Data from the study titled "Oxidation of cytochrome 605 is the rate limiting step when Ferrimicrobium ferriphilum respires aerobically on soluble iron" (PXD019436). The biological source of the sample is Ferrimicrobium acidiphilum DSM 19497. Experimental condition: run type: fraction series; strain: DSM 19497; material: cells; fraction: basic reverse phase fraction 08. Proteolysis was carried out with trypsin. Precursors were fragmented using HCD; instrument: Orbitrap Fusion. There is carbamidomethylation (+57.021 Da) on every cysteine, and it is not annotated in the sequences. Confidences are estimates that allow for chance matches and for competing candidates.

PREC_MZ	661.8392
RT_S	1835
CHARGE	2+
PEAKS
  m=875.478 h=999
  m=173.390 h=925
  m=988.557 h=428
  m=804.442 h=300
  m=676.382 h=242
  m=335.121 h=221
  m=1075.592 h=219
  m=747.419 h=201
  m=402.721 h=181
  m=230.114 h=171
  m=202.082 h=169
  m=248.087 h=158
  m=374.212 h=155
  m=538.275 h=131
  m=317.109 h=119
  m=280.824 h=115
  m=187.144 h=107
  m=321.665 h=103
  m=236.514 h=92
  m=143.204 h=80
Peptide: HGPSLAIAGAISND [0.90]
Formula: C56H91N17O20
Theoretical neutral mass: 1321.6626 Da
Precursor mass error: +0.9 ppm
Bond coverage: 6 of 13
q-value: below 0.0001
Neutral mass: 1321.664 Da
Residues whose order the peaks leave open: H1-I7, N13-D14
Fragment assignments: 248.09 -> y2 | 335.12 -> y3 | 676.38 -> b7 | 747.42 -> b8 | 374.21 -> b8^2 | 804.44 -> b9 | 402.72 -> b9^2 | 875.48 -> b10 | 988.56 -> b11 | 1075.59 -> b12 | 317.11 -> y3-H2O | 202.08 -> int(SN)